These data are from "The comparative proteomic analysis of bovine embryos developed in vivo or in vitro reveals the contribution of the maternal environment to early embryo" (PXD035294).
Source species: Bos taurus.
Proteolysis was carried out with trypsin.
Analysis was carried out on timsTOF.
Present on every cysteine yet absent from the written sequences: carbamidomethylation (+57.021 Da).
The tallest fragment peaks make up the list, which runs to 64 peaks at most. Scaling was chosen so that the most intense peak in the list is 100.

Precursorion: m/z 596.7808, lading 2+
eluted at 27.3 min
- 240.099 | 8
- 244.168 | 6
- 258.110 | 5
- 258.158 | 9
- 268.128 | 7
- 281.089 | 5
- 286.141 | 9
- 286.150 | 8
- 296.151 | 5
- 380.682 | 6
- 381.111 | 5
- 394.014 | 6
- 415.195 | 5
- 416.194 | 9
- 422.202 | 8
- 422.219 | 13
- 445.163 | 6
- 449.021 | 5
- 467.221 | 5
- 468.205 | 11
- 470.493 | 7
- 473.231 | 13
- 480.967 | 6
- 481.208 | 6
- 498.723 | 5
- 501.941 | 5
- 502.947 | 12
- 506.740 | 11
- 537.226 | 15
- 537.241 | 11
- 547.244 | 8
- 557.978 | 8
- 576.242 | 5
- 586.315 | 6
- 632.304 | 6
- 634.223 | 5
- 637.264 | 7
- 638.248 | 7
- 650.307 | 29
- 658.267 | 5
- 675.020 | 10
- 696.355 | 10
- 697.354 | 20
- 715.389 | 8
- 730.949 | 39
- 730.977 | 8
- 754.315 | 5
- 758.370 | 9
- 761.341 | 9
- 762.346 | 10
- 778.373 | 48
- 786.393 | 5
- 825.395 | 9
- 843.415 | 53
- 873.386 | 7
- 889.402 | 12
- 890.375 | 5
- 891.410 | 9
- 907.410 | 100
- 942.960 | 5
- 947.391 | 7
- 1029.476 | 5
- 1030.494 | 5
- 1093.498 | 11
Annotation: 422.20 -> y(3) +QM(ox)K, 537.24 -> y(4) +D, 650.31 -> y(5) +I, 778.37 -> y(6) +Q, 907.41 -> y(7) +E, 1093.50 -> y(8) +W, 547.24 -> y(8)^2+, 286.15 -> b(2) +VW, 415.20 -> b(3) +E, 473.23 -> y(4)-CH4SO, 586.32 -> y(5)-CH4SO, 632.30 -> y(5)-H2O, 761.34 -> y(6)-NH3, 380.68 -> y(6)-H2O^2+, 843.42 -> y(7)-CH4SO, 889.40 -> y(7)-H2O, 890.38 -> y(7)-NH3, 258.16 -> a(2)
Candidate: VWEQIDQM(ox)K - 0.99
Modified residues: oxidation on M8
Calculated monoisotopic mass: 1191.5594 Da
Precursor mass error: -10.4 ppm
Explained intensity: 48%
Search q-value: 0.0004
Protein match: Cytoplasmic dynein 1 heavy chain 1 (DYNC1H1, E1BDX8)
Position in protein: 1364-1372
Organism: Bos taurus
Neutral mass: 1191.547 Da